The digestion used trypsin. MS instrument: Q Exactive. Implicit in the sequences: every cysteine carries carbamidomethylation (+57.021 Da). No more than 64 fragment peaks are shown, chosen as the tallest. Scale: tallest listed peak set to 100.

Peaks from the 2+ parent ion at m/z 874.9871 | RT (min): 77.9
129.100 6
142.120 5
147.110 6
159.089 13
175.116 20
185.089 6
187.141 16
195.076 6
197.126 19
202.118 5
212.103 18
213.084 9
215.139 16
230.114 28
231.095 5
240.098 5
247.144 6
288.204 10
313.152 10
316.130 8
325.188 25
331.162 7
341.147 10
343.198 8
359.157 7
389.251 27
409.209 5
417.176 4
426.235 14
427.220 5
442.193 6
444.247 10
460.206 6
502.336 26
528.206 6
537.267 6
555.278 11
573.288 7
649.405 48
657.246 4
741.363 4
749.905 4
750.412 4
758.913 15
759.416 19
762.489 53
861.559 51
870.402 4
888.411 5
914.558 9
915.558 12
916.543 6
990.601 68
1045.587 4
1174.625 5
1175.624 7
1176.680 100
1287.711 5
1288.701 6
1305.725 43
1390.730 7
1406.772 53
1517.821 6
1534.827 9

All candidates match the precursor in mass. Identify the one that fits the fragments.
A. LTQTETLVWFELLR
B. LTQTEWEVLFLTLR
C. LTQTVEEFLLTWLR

Answer: B
Count the b and y ions that match: 10 for A, 16 for B and 9 for C.

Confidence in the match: 0.99
Peak identities: 1176.680 = y9, 990.601 = y8, 1406.772 = y11, 762.489 = y6, 861.559 = y7, 649.405 = y5, 1305.725 = y10, 230.114 = TQ internal, 389.251 = y3, 502.336 = y4, 325.188 = b3-H2O, 759.416 = y12-H2O²⁺ 13C, 212.103 = TQ-H2O internal, 215.139 = b2, 758.913 = y12-H2O²⁺, 426.235 = b4-H2O, 555.278 = b5-H2O, 444.247 = b4, 341.147 = QTE-H2O internal, 313.152 = TQT-H2O internal, 288.204 = y2, 1534.827 = y12, 213.084 = TE-H2O internal, 343.198 = b3, 316.130 = EW internal, 359.157 = QTE internal, 573.288 = b5, 331.162 = TQT internal, 460.206 = TQTE internal, 1288.701 = y10-NH3, 427.220 = b4-NH3, 231.095 = TE internal, 1287.711 = y10-H2O, 202.118 = TQ-CO internal, 888.411 = b7, 741.363 = b6-H2O, 417.176 = TEW internal, 870.402 = b7-H2O